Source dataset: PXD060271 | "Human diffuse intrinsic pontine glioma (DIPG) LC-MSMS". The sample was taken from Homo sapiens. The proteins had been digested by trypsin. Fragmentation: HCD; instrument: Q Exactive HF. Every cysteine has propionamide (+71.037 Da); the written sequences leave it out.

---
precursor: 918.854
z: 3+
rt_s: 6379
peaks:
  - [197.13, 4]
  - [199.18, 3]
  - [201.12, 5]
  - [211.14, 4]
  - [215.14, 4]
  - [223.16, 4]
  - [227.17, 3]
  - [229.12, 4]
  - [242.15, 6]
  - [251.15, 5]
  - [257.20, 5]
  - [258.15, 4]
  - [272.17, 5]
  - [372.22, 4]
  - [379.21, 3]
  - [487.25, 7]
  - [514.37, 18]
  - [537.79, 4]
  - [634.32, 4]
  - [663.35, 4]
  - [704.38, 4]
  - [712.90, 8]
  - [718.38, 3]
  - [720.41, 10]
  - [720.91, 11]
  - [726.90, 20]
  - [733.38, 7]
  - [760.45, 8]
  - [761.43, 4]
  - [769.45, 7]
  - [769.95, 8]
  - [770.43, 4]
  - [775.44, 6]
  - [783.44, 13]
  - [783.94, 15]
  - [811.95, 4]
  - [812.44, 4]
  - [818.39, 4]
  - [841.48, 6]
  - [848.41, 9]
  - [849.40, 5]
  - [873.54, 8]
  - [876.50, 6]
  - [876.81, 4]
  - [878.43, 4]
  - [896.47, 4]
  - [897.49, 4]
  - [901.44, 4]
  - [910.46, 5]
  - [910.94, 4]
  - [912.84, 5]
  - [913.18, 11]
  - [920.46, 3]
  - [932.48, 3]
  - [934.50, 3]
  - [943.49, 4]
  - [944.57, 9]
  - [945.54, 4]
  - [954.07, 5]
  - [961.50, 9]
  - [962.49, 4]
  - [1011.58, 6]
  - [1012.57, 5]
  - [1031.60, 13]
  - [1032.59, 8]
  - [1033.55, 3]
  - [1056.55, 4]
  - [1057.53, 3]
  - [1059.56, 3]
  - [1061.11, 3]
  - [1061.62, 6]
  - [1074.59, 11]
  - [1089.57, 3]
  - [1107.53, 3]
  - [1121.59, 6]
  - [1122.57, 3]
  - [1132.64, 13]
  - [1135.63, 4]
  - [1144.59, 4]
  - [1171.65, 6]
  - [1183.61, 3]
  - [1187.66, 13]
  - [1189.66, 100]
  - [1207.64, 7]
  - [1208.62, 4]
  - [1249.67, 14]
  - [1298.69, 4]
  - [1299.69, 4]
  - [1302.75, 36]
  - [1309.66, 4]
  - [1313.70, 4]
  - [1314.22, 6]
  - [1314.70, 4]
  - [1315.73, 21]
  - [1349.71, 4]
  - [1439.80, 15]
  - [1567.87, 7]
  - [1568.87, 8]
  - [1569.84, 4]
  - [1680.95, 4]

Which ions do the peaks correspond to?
{"1189.66": "y11", "1302.75": "y12", "1315.73": "b11", "726.90": "b12 2+", "514.37": "y4", "1439.80": "y13", "783.94": "b13 2+ isotope", "1249.67": "y22 2+", "783.44": "b13 2+", "1187.66": "b10", "1132.64": "y10", "1031.60": "y9", "1074.59": "b9", "913.18": "precursor-NH3 3+", "720.41": "y13 2+", "848.41": "b7", "944.57": "y8", "961.50": "b8", "1568.87": "y14 isotope", "873.54": "y7", "760.45": "y6", "487.25": "b4", "1567.87": "y14", "733.38": "b6", "1171.65": "y11-H2O", "775.44": "y14-H2O 2+", "1061.62": "y19 2+ isotope", "242.15": "internal LQ", "1011.58": "y18 2+", "251.15": "internal HI", "257.20": "b2", "954.07": "y17 2+", "201.12": "internal DL-CO", "912.84": "precursor-H2O 3+", "634.32": "b5", "812.44": "b14 2+ isotope", "223.16": "internal HI-CO", "1299.69": "b11-NH3 isotope", "229.12": "internal DL", "945.54": "y17-NH3 2+", "1313.70": "y23 2+", "372.22": "b3", "897.49": "b16-NH3 2+", "943.49": "b8-H2O", "537.79": "b9 2+", "1680.95": "y15", "811.95": "b14 2+", "1298.69": "b11-NH3", "718.38": "b12-NH3 2+", "199.18": "internal LL-CO", "227.17": "internal LL", "379.21": "internal LQH", "1061.11": "y19 2+"}

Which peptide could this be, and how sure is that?
KKDDFVDLLLQHIGTSAIMDLLLR
Confidence in the match: confident

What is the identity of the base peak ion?
That peak, m/z 1189.66, is y11: the last 11 residues (GTSAIMDLLLR), charge 1+.

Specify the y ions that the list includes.
y4, y6, y7, y8, y9, y10, y11, y12, y13, y14, y15, y17, y18, y19, y22 and y23.

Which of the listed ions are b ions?
b2, b3, b4, b5, b6, b7, b8, b9, b10, b11, b12, b13 and b14.

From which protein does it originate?
Serine/threonine-protein phosphatase 6 regulatory subunit 1 (PPP6R1, Q9UPN7), residues 145 to 168.